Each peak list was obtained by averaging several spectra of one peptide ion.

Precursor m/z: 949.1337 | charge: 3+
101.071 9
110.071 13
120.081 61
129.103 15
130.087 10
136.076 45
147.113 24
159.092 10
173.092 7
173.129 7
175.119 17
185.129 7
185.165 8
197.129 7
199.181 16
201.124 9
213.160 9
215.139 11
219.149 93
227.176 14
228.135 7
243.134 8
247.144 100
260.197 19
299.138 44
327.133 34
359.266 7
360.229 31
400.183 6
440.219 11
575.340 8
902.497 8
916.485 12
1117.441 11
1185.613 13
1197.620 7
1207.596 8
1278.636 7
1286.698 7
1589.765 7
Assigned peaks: 147.113 is y1 +K; 260.197 is y2 +L; 359.266 is y3 +V; 575.340 is y5 +SE; 902.497 is y8 +AQQ; 1185.613 is y11 +PAD; 247.144 is b2 +FV; 360.229 is b3 +L; 1197.620 is b12; 129.103 is y1-H2O; 130.087 is y1-NH3; 219.149 is a2; 173.092 is internal AT; 173.129 is internal TV-CO; 185.165 is internal VL-CO; 197.129 is internal LT-H2O; 199.181 is internal LL-CO; 201.124 is internal TV; 213.160 is internal VL; 215.139 is internal LT; 227.176 is internal LL; 101.071 is imm. Q; 120.081 is imm. F; 136.076 is imm. Y
Peptide matches:
* FVLLTSGATVADYNDAPADAQQSEVLK + a sodium ion in place of a proton (+21.982 Da) (site open) (fairly confident)
Protein: Isoleucine--tRNA ligase (ileS, P00956)

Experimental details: Material from Escherichia coli was analysed. The fragments were produced by HCD.